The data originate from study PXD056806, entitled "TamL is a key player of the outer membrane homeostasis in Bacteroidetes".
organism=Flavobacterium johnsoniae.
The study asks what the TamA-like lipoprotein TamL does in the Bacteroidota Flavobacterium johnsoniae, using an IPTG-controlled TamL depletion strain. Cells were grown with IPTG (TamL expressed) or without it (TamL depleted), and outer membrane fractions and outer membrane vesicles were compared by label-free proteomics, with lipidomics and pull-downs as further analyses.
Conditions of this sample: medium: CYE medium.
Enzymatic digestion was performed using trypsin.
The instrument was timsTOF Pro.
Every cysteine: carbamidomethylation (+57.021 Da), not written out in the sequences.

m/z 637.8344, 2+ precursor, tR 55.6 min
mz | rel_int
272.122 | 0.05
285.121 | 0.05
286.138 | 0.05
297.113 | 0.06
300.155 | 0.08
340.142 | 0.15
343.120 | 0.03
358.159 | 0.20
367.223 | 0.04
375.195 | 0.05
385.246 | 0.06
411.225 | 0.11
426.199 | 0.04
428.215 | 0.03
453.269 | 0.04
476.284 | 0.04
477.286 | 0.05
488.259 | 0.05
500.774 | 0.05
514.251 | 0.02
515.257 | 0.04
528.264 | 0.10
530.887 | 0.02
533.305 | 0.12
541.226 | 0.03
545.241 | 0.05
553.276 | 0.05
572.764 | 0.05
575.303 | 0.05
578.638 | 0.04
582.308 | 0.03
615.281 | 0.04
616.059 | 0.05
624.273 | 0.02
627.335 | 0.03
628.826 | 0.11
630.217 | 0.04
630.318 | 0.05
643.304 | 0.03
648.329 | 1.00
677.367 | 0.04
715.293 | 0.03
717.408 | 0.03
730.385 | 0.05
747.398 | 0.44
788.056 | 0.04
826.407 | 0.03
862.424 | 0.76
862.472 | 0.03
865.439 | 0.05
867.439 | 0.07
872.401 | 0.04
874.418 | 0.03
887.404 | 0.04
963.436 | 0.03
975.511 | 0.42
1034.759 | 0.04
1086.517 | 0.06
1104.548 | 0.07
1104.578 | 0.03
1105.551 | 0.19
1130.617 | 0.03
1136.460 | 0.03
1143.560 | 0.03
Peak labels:
  476.284 y4
  533.305 y5
  648.329 y6
  747.398 y7
  862.424 y8
  975.511 y9
  488.259 y9^2+
  1104.548 y10
  300.155 b3
  528.264 b5
  627.335 b6
  630.318 y6-H2O
  628.826 parent-H2O^2+
  272.122 internal VN[Deamidated]G
  358.159 internal EID
Suggested sequence: GIEIDVN[Deamidated]GSITR, 0.99
Elemental formula: C53H91N15O21
Precursor error: +2.2 ppm
Cleavages seen: 7 of 11
Measured neutral mass: 1273.654 Da
Order not shown by the fragments: G1-I2, S9-R12